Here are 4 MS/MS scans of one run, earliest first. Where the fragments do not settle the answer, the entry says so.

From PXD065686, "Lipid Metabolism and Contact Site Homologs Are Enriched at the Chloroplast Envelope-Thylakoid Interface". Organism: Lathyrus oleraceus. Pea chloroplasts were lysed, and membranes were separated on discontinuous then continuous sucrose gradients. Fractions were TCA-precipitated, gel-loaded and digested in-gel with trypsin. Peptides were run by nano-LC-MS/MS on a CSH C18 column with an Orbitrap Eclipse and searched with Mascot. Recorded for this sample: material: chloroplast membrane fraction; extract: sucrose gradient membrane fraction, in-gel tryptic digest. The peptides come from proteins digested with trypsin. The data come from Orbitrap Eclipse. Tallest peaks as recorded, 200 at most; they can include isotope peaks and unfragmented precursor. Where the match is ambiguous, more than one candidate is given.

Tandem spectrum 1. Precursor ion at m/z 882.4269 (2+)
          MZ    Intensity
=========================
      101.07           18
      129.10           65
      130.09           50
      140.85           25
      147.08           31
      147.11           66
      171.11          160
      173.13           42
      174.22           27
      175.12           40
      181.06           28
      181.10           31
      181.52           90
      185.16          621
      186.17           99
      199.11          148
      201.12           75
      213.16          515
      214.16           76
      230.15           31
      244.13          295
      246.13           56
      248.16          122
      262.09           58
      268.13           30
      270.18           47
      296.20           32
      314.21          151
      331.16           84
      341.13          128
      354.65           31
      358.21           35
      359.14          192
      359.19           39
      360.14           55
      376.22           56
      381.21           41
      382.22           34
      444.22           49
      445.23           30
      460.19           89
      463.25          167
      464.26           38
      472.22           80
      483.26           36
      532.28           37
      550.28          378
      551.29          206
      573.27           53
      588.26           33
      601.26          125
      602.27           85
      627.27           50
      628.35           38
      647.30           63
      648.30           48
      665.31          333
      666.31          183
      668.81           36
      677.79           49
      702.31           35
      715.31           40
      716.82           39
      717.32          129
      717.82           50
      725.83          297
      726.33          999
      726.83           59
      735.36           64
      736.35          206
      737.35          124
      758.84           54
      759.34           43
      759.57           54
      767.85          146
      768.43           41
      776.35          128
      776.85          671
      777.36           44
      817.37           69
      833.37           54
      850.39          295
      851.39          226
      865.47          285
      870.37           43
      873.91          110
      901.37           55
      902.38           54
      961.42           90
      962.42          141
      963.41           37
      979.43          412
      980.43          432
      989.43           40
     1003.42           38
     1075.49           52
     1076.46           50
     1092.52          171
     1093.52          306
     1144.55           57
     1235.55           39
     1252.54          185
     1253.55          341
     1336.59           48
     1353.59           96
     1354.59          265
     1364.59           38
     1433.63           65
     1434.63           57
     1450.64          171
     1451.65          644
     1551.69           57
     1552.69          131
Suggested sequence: no confident match

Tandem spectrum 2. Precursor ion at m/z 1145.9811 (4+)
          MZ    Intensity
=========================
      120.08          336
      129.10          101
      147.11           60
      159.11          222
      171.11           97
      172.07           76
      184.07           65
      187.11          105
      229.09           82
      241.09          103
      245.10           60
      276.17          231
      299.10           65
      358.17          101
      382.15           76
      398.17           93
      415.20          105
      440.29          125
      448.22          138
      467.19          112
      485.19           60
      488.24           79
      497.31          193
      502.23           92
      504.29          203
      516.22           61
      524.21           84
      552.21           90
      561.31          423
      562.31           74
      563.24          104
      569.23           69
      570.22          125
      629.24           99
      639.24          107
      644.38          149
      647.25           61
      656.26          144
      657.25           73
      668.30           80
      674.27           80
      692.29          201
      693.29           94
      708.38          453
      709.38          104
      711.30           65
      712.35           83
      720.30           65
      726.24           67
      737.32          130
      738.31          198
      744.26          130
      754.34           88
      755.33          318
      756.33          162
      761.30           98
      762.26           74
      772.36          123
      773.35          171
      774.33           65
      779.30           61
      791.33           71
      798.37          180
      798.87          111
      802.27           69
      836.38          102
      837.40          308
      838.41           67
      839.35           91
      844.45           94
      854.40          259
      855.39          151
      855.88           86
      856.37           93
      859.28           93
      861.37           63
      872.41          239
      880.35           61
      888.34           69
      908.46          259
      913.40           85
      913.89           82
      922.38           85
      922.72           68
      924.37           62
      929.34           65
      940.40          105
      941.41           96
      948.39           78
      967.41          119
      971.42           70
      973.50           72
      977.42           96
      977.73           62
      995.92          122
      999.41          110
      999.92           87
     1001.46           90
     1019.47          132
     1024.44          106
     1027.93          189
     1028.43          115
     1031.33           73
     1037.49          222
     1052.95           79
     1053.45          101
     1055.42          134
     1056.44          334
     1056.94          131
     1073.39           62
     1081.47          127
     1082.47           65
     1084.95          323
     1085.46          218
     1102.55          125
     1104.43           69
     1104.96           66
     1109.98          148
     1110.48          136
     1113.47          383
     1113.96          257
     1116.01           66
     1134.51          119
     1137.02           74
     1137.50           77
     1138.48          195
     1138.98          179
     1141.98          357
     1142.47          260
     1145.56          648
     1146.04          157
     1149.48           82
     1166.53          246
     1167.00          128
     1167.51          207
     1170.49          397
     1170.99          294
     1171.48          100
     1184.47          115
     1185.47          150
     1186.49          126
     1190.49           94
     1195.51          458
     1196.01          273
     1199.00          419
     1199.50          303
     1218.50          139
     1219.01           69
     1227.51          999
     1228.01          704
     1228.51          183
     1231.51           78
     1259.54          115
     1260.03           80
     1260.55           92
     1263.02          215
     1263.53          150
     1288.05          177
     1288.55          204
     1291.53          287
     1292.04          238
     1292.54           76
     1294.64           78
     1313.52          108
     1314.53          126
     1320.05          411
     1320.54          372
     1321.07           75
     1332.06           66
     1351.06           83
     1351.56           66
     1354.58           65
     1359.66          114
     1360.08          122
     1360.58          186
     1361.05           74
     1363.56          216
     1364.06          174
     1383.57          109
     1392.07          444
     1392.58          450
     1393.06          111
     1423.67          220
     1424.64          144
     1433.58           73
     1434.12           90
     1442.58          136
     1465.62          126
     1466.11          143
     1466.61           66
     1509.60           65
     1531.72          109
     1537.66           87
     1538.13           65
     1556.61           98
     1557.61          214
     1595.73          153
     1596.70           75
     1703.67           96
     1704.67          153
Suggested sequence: none found

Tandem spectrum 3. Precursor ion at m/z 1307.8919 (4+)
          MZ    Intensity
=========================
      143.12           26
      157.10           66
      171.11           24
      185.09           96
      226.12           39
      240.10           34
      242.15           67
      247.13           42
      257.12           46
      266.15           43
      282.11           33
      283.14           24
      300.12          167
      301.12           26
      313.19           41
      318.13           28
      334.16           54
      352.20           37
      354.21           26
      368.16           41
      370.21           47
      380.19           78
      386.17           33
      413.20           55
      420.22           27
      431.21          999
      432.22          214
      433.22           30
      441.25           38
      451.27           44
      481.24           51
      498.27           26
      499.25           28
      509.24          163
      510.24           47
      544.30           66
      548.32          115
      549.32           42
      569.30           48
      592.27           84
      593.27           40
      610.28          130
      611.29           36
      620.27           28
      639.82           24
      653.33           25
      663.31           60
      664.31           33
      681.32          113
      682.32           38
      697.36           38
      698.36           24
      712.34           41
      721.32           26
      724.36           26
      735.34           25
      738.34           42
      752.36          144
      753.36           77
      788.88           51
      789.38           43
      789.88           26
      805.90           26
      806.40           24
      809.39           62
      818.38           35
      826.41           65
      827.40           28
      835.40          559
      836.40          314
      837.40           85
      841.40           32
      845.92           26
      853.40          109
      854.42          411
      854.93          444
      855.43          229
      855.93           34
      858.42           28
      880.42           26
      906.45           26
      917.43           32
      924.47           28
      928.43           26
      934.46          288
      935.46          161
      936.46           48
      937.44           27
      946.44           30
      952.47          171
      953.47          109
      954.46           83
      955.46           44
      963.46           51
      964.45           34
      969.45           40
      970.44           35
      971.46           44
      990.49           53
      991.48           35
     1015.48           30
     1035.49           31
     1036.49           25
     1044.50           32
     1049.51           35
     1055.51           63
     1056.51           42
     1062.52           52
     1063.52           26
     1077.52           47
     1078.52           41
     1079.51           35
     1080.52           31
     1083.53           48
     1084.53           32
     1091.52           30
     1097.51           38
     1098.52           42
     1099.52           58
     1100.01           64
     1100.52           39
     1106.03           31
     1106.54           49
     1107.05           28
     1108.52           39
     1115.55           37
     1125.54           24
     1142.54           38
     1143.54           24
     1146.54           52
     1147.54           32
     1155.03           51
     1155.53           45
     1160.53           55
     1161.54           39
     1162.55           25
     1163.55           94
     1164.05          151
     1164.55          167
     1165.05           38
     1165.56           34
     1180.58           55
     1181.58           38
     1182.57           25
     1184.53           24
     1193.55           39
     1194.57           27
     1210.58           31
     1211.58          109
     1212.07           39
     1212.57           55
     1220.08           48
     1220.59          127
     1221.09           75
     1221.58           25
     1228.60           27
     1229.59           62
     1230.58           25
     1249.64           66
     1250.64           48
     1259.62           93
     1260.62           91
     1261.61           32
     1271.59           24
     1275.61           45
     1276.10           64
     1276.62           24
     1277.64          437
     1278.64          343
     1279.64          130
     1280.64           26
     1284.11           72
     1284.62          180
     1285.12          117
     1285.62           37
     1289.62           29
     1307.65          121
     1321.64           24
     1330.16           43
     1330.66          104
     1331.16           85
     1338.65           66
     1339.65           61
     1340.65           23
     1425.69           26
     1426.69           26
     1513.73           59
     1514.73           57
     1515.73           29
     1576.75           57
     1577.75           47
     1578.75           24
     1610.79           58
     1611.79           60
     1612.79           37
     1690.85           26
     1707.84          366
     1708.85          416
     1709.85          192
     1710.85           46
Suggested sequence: no peptide assigned

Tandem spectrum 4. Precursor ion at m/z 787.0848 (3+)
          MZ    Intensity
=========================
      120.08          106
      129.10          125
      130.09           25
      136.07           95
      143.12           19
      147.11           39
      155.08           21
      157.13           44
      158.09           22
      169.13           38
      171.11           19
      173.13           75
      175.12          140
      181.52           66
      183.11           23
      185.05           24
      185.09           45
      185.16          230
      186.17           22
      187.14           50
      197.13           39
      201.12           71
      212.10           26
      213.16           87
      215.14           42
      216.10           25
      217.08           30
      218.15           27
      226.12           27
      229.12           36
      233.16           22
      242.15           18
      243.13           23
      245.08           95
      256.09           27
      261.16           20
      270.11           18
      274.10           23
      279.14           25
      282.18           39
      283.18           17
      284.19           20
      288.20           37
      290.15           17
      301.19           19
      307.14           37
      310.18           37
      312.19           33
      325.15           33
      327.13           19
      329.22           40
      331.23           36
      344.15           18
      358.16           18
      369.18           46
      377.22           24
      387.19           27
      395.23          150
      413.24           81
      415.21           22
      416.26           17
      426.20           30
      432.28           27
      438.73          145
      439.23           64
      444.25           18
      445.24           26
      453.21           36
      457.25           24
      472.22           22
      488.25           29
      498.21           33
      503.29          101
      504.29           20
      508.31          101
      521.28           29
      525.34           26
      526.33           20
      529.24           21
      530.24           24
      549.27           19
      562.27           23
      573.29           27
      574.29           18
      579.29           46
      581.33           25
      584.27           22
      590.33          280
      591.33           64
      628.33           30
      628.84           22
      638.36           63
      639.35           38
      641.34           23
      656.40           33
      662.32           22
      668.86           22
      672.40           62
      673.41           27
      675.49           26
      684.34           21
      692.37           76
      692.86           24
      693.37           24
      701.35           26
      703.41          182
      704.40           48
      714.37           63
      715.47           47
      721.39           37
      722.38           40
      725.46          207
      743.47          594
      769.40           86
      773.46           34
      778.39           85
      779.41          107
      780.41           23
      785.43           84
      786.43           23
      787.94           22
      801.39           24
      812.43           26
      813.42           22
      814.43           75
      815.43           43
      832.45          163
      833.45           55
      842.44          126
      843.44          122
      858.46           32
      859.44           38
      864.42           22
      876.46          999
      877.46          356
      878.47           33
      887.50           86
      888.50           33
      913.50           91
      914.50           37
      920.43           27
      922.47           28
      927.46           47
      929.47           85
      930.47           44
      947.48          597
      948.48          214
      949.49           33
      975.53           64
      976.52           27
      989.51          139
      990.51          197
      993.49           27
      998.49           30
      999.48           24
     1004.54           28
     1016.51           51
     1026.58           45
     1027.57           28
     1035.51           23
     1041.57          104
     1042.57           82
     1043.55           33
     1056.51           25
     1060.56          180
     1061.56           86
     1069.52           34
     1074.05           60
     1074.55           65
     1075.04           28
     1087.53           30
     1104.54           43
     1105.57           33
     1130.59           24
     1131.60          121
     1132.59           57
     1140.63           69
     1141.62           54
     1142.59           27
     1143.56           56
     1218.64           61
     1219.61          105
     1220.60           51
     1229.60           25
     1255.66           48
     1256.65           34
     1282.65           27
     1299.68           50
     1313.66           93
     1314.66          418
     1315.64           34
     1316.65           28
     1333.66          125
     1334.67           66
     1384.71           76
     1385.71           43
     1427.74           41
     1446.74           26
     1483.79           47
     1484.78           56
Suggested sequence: unknown